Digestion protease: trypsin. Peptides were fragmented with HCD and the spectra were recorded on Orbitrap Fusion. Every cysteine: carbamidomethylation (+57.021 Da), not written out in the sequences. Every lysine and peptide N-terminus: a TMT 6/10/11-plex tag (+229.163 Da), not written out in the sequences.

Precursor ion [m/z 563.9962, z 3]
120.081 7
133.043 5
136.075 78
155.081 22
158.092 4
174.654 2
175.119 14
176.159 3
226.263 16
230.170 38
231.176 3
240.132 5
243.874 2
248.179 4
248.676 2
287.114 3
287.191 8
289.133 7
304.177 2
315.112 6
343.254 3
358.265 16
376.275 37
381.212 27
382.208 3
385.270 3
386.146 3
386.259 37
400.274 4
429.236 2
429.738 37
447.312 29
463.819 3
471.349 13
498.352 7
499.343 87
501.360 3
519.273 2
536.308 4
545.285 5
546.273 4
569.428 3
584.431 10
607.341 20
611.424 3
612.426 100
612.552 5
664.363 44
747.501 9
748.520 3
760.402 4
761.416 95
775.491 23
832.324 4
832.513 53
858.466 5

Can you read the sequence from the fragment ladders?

A neutral mass of 1688.967 Da follows from the precursor at m/z 563.9962 with charge 3+.

y ladder as read from the C-terminus, with water plus a proton (19.018) as the base:
y1 376.275: +357.257 = K(+229.16)
y2 447.312: +71.037 = A
y3 607.341: +160.029 = C(+57.02)
y4 664.363: +57.022 = G
y5 761.416: +97.053 = P
y6 858.466: +97.050 = P
From the last y ion up to MH+: 831.51 = a gap of unknown composition

We read the b series from the N-terminus, starting from a proton (1.007):
b1 287.191: +286.184 = G with the terminal +229.16
b2 386.259: +99.068 = V
b3 499.343: +113.084 = L/I
b4 612.426: +113.083 = L/I
b5 775.491: +163.065 = Y
b6 832.513: +57.022 = G

Peptide matched to the spectrum: GVLLYGPPGCAK, computed mass 1688.969 Da. The masses do not tell L from I, so that choice is not read from the ladders.

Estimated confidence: 0.99
Peak annotations: 133.043 [C(cam) immonium], 136.075 [Y immonium], 155.081 [internal GP], 230.170 [intact tag], 287.191 [b1], 304.177 [y3^2+], 315.112 [internal PGC], 358.265 [a2], 376.275 [y1], 381.212 [y5^2+], 386.146 [internal PGCA], 386.259 [b2], 429.738 [y6^2+], 447.312 [y2], 471.349 [a3], 499.343 [b3], 584.431 [a4], 607.341 [y3], 612.426 [b4], 664.363 [y4], 761.416 [y5], 775.491 [b5], 832.513 [b6], 858.466 [y6]